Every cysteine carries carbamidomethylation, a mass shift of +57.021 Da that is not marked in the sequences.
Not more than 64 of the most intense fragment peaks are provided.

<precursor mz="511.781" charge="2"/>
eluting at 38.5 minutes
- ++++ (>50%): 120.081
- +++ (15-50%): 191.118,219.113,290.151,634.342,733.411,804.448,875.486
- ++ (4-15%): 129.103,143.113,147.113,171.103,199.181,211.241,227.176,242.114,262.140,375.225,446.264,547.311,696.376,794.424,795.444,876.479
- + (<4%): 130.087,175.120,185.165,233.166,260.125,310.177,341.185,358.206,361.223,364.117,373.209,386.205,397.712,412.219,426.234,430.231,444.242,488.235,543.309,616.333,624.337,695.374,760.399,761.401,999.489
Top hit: FAAVSTALDK
Probability correct: 99%
Molecular formula: C46H75N11O15
Monoisotopic mass: 1021.5444 Da
Bonds covered: 9 of 9
Taxon: Brucella abortus
Precursor neutral mass: 1021.547 Da
Termini: one end was not made by the enzyme
Assigned peaks: 147.11: y1, 262.14: y2, 375.23: y3, 446.26: y4, 547.31: y5, 634.34: y6, 733.41: y7, 804.45: y8, 875.49: y9, 219.11: b2, 290.15: b3, 129.10: y1-H2O, 130.09: y1-NH3, 616.33: y6-H2O, 358.21: y7-H2O²⁺, 191.12: a2, 242.11: int STA-H2O, 260.13: int STA, 373.21: int STAL, 120.08: F immonium

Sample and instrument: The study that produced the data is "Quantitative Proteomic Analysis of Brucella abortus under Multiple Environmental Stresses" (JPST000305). The material is from Brucella abortus. Protease: trypsin. Instrument = Q Exactive.